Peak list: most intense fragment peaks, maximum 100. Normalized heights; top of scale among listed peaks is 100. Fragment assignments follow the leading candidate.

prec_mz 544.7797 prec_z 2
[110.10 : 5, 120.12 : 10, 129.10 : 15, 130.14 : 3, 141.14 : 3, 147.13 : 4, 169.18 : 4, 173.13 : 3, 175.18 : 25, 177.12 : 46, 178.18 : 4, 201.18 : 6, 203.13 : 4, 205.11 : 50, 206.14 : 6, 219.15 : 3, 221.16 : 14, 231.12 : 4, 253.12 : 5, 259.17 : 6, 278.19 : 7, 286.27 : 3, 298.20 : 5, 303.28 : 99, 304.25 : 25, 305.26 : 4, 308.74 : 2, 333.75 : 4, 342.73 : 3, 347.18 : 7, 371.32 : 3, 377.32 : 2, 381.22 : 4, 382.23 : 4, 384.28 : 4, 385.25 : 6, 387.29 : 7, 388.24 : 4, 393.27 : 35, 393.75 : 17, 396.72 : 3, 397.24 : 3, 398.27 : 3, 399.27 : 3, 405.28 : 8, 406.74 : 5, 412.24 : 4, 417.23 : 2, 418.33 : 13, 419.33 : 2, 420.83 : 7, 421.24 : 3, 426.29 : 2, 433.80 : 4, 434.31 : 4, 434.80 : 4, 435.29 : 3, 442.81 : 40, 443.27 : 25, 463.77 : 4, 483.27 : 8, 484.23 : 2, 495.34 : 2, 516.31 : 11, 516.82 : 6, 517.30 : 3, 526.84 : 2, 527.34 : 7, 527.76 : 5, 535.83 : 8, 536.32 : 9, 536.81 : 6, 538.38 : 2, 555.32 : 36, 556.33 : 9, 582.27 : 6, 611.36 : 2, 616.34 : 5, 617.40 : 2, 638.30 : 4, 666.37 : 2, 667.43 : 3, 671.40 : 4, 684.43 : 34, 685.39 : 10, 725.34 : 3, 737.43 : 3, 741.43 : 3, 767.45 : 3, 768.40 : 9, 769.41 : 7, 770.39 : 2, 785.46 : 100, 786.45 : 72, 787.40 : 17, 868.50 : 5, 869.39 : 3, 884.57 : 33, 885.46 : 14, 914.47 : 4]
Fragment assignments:
110.10 imm(H)
120.12 imm(F)
175.18 y1
177.12 a2
205.11 b2
303.28 y2
304.25 b3
387.29 b4-18
393.27 y6^2+
405.28 b4
418.33 y3
419.33 y3 isotope
442.81 y7^2+
516.31 b5-18 or y8^2+
538.38 y4-17
555.32 y4
556.33 y4 isotope
666.37 y5-18
667.43 y5-17
671.40 b6
684.43 y5
685.39 y5 isotope
767.45 y6-18
768.40 b7-18 or y6-17
785.46 y6
884.57 y7
885.46 y7 isotope
914.47 b8
Ranked matches:
#1 GFVTEHDKR: secure
Mods: none
Chemical formula: C47H73N15O15
Theoretical neutral mass: 1087.5411 Da
Backbone bonds with an ion: 7 of 8
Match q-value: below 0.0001
Precursor neutral mass: 1087.545 Da
Order taken from the database: G1-F2

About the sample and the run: This one is from Nitrosopumilus maritimus SCM1. Recorded for this sample: strain: SCM1; material: whole cells; medium: trace metal clean medium with 1 mM ammonia. Peptides were generated by digestion with trypsin. The instrument was Orbitrap Fusion. Low-resolution MS/MS; allow 0.5 m/z on fragment masses.